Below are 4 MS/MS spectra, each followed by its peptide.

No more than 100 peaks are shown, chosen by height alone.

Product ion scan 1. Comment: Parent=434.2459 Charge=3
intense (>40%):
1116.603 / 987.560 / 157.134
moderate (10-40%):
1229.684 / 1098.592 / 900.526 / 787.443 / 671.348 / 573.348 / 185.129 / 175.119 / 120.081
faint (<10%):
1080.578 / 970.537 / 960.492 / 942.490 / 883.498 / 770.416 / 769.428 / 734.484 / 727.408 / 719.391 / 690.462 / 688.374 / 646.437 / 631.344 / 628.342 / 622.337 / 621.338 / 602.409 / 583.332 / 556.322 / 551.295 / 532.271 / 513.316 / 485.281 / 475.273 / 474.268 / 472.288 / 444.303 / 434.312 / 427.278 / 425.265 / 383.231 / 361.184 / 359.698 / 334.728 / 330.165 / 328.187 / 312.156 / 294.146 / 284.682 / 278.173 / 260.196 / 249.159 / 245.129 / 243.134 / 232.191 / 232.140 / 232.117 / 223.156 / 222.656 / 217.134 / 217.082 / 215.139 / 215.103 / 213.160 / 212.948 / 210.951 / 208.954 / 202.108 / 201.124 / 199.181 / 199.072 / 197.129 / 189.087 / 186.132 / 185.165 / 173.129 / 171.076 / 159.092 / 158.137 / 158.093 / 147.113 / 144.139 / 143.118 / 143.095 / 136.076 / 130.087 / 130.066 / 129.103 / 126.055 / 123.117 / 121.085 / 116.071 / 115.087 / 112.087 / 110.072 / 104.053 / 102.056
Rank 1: ALESLVDELRR
Conf.: confident, 99%
Bonds covered: 9 of 10 | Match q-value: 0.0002 | Species: Trypanosoma brucei
Peak assignments: [(102.056, "imm(E)"), (112.087, "imm(R-NH3)"), (157.134, "a(2)"), (158.093, "y(1)-NH3"), (158.137, "a(2) isotope"), (173.129, "int(SL-CO)"), (175.119, "y(1)"), (185.129, "b(2)"), (185.165, "int(LV-CO)"), (186.132, "b(2) isotope"), (189.087, "int(ES-CO)"), (199.072, "int(ES-H2O)"), (201.124, "int(SL)"), (213.160, "int(LV)"), (215.103, "int(VD)"), (215.139, "int(LE-CO)"), (217.082, "int(ES)"), (222.656, "y(3)++"), (223.156, "y(3)++ isotope"), (243.134, "int(LE)"), (278.173, "y(4)-H2O++"), (312.156, "int(LES-H2O)"), (328.187, "int(LVD)"), (330.165, "int(LES)"), (427.278, "y(3)-NH3"), (444.303, "y(3)"), (485.281, "y(8)-H2O++"), (556.322, "y(4)-NH3"), (573.348, "y(4)"), (671.348, "y(5)-NH3"), (688.374, "y(5)"), (769.428, "y(6)-H2O"), (770.416, "y(6)-NH3"), (787.443, "y(6)"), (883.498, "y(7)-NH3"), (900.526, "y(7)"), (970.537, "y(8)-NH3"), (987.560, "y(8)"), (1098.592, "y(9)-H2O"), (1116.603, "y(9)"), (1229.684, "y(10)")]

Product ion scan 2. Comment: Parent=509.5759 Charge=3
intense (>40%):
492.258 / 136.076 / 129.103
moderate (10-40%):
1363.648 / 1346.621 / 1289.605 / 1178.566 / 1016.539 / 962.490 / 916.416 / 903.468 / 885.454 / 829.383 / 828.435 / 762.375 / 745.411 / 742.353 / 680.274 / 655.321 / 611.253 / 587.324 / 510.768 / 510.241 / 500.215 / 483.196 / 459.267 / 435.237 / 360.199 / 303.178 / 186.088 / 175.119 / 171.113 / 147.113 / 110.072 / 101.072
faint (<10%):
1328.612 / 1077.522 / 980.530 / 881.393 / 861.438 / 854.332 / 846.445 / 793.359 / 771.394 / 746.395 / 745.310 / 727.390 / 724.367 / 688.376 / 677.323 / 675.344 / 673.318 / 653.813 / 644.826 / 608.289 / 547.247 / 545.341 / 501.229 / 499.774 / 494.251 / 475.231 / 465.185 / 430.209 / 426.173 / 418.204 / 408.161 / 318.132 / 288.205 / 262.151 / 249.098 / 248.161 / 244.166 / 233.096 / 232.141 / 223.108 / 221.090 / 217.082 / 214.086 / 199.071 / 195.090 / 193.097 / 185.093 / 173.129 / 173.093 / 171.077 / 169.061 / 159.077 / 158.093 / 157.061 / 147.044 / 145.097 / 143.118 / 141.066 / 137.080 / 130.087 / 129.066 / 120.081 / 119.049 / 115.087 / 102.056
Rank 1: YGQTDTVSKEDAGR
Conf.: confident, 99%
Bonds covered: 13 of 13 | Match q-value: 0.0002 | Species: Trypanosoma brucei
Peak assignments: [(101.072, "imm(Q)"), (102.056, "imm(E)"), (136.076, "imm(Y)"), (137.080, "imm(Y) isotope"), (158.093, "y(1)-NH3"), (175.119, "y(1)"), (193.097, "a(2)"), (221.090, "b(2)"), (232.141, "y(2)"), (303.178, "y(3)"), (318.132, "int(TDT)"), (418.204, "y(4)"), (547.247, "y(5)"), (653.813, "y(12)++"), (673.318, "y(13)-H2O++"), (675.344, "y(6)"), (762.375, "y(7)"), (861.438, "y(8)"), (962.490, "y(9)"), (1077.522, "y(10)"), (1178.566, "y(11)"), (1289.605, "y(12)-NH3"), (1346.621, "y(13)-NH3"), (1363.648, "y(13)")]

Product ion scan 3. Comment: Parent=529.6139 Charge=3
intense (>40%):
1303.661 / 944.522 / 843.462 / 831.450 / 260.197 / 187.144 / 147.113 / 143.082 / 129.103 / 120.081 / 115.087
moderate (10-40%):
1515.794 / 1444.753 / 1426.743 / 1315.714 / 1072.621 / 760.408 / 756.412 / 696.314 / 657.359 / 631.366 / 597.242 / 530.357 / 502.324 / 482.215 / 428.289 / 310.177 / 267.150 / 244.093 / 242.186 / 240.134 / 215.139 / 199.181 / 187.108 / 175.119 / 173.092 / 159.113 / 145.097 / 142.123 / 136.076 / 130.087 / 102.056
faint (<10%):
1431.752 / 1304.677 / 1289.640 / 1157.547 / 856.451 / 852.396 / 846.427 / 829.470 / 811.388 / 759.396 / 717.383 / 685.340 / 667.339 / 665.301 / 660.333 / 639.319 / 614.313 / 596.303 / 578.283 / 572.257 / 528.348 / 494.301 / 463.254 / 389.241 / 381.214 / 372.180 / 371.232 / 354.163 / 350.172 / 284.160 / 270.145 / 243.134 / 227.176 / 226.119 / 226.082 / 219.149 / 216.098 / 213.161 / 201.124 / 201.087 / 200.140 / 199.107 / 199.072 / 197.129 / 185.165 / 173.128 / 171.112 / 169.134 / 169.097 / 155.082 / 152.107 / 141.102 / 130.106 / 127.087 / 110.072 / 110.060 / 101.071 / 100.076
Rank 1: AAENEKLAEELELK
Conf.: confident, 99%
Bonds covered: 12 of 13 | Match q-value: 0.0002 | Species: Trypanosoma brucei
Peak assignments: [(102.056, "imm(E)"), (115.087, "a(2)"), (129.103, "y(1)-H2O"), (130.087, "y(1)-NH3"), (130.106, "y(1)-H2O isotope"), (143.082, "b(2)"), (147.113, "y(1)"), (242.186, "y(2)-H2O"), (260.197, "y(2)"), (354.163, "int(EEL-H2O)"), (371.232, "y(3)-H2O"), (372.180, "int(EEL)"), (389.241, "y(3)"), (502.324, "y(4)"), (631.366, "y(5)"), (760.408, "y(6)"), (831.450, "y(7)"), (944.522, "y(8)"), (1072.621, "y(9)"), (1315.714, "y(11)"), (1426.743, "y(12)-H2O"), (1444.753, "y(12)"), (1515.794, "y(13)")]

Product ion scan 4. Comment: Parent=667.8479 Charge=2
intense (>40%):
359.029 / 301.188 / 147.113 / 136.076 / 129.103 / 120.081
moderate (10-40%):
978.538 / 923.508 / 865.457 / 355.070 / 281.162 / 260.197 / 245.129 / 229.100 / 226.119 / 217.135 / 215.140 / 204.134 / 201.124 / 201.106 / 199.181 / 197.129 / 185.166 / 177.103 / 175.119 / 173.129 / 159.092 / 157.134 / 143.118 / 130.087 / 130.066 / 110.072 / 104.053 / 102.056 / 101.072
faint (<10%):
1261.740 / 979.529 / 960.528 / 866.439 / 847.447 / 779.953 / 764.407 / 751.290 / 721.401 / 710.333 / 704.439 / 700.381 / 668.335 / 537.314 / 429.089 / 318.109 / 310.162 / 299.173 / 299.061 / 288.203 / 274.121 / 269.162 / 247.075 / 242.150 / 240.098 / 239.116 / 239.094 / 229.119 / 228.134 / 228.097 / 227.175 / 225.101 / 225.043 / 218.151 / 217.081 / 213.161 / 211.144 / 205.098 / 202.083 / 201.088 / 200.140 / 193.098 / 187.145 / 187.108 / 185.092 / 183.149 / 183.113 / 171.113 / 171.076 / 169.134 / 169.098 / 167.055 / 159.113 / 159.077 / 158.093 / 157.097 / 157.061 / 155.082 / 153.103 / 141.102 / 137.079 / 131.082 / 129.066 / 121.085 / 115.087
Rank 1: AGPMLTMELMLK
Conf.: confident, 99%
Bonds covered: 7 of 11 | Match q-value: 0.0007 | Species: Trypanosoma brucei
Peak assignments: [(101.072, "a(2)"), (102.056, "imm(E)"), (104.053, "imm(M)"), (129.066, "b(2)"), (129.103, "y(1)-H2O"), (130.087, "y(1)-NH3"), (147.113, "y(1)"), (226.119, "b(3)"), (260.197, "y(2)"), (764.407, "y(6)"), (847.447, "y(7)-H2O"), (865.457, "y(7)"), (960.528, "y(8)-H2O"), (978.538, "y(8)")]

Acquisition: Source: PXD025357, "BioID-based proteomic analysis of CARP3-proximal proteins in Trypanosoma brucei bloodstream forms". The sample was sourced from Trypanosoma brucei. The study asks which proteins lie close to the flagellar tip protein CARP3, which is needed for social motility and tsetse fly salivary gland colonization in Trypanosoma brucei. The digesting enzyme was trypsin. Run on Q Exactive. Note that fragments of known charge are reported as if singly charged.